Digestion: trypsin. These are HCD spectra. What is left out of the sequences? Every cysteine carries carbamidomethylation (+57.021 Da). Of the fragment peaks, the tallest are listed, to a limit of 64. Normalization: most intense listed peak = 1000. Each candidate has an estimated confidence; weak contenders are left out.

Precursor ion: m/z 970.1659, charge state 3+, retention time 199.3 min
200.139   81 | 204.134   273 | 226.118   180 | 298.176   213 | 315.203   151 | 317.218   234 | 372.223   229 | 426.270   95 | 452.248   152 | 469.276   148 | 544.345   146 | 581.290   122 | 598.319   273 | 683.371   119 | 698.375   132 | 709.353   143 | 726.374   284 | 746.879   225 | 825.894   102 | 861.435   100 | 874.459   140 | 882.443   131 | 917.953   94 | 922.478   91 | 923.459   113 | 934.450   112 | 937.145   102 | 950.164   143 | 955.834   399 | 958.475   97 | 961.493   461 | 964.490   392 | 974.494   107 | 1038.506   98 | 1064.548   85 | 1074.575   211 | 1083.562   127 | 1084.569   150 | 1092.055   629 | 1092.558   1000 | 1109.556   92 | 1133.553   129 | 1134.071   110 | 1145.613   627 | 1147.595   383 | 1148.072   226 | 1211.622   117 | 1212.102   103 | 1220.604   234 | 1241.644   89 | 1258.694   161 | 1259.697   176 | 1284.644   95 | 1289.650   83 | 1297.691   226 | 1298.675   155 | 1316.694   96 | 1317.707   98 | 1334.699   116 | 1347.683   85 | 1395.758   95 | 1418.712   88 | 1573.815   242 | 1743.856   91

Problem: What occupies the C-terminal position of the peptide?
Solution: Lysine, i.e. K.

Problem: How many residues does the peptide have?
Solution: It has 26 residues.

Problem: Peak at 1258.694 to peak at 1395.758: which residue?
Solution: Delta = 137.064; match: histidine (H) (residue mass 137.059).

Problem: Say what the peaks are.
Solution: 204.134 [y2], 317.218 [y3], 544.345 [y5], 874.459 [y8], 961.493 [y9], 1074.575 [y10], 1145.613 [y11], 1258.694 [y12], 1395.758 [y13], 698.375 [y13++], 1743.856 [y16], 1092.055 [y20++], 1220.604 [y22++], 1284.644 [y23++], 469.276 [b4], 598.319 [b5], 726.374 [b6], 825.894 [b14++], 882.443 [b15++], 917.953 [b16++], 974.494 [b17++], 1212.102 [y22-NH3++], 452.248 [b4-NH3], 581.290 [b5-NH3], 709.353 [b6-NH3], 934.450 [b8-NH3], 1147.595 [b10-H2O], 1109.556 [b20-H2O++], 964.490 [parent-NH3+++], 226.118 [internal QP], 1092.558 [y20++ isotope], 1259.697 [y12 isotope]

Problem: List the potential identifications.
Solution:
- (carb)-TPVKEQPQLTSTCHIAISNSENLLGK	near certain

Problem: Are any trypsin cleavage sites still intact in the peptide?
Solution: The enzyme failed to cut after K4, giving a count of 1.

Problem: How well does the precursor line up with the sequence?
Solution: The error is -0.1 ppm relative to the theoretical m/z of 970.1660.